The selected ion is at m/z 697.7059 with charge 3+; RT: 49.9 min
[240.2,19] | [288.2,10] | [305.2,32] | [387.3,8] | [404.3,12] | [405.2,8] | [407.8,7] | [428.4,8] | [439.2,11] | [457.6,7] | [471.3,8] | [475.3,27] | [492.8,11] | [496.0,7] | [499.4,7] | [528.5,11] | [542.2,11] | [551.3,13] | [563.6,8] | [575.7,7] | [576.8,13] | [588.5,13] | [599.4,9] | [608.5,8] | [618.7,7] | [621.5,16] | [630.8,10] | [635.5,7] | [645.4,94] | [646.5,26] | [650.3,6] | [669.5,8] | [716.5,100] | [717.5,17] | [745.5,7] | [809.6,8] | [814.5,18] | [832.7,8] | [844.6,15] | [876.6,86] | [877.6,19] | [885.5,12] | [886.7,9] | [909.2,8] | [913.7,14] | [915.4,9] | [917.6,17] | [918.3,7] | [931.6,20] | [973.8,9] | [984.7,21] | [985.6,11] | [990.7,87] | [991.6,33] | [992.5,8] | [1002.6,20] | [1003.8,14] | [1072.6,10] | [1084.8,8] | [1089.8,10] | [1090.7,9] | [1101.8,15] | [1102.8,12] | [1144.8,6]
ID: EKFGRVDVAVNC(+57.02)AGIAVASK
Estimated probability: 99%
Explained intensity: 65%
Bond coverage: 12 of 19
Measured neutral mass: 2090.096 Da
Labelled peaks: y3-NH3 (288.2), y3 (305.2), b3-H2O or y4-NH3 (387.3), y4 (404.3), y5 (475.3), y10++ (496.0), b10++ (551.3), y6 (588.5), b11-H2O++ (599.4), b11++ (608.5), y7 (645.4), y7 M+1 (646.5), y8 (716.5), b7-H2O (814.5), b7 (832.7), y9 (876.6), y9 M+1 (877.6), y18++ (917.6), b8 (931.6), y10 (990.7), y10 M+1 (991.6), b9 (1002.6), b9 M+1 (1003.8), y11-NH3 (1072.6), b10 (1101.8), b10 M+1 (1102.8)

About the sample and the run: Source species: Ovis aries. Recorded for this sample: strain: Ile-de-France; material: granulosa cells from preovulatory follicles; fraction: gel band 3. Digestion enzyme: trypsin. Spectrometer: LTQ Orbitrap Velos. Expect fragment mass errors of up to 0.5 m/z.